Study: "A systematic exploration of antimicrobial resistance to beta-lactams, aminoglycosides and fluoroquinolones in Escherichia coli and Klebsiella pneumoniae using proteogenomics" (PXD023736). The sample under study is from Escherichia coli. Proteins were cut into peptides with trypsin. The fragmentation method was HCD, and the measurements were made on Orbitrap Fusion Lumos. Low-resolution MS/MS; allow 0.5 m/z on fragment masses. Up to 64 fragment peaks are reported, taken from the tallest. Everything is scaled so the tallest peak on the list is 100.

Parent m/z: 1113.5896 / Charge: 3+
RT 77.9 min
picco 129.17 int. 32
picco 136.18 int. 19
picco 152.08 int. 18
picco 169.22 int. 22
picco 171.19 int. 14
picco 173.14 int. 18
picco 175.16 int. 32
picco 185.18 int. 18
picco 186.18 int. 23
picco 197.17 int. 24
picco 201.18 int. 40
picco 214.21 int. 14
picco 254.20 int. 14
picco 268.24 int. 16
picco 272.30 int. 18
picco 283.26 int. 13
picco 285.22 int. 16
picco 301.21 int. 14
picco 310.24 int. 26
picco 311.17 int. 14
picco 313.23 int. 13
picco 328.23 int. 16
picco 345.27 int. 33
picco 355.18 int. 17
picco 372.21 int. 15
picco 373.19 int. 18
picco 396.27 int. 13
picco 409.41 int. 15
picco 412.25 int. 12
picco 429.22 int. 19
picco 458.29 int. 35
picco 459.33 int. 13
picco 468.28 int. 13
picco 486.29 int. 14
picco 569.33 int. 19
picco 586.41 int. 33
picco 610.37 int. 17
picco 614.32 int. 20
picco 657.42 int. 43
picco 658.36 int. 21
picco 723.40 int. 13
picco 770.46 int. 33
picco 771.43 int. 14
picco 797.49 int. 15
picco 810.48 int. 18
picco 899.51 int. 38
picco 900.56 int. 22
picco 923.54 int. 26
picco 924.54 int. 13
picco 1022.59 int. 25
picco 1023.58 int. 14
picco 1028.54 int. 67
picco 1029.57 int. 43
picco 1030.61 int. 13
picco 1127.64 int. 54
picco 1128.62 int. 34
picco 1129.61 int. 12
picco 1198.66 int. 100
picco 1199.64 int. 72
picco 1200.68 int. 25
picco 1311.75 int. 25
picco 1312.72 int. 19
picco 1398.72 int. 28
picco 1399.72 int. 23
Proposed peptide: AELDGKPVIVC[Carbamidomethyl]STGIGGPSTSIAVEELAQLGIR selected as M+1 (likely)
Matched peaks: 173.14 [y3++ or a2]; 175.16 [y1]; 201.18 [b2]; 328.23 [y3-NH3]; 345.27 [y3]; 429.22 [b4]; 458.29 [y4]; 459.33 [y4 13C]; 468.28 [b5-H2O]; 486.29 [b5]; 569.33 [y5-NH3]; 586.41 [y5]; 614.32 [b6]; 657.42 [y6]; 658.36 [y6 13C]; 770.46 [y7]; 771.43 [y7 13C]; 810.48 [b8]; 899.51 [y8]; 900.56 [y8 13C]; 923.54 [b9]; 924.54 [b9 13C]; 1022.59 [b10]; 1023.58 [b10 13C]; 1028.54 [y9]; 1029.57 [y9 13C]; 1127.64 [y10]; 1128.62 [y10 13C]; 1198.66 [y11]; 1199.64 [y11 13C]; 1311.75 [y12]; 1312.72 [y12 13C]; 1398.72 [y13]; 1399.72 [y13 13C]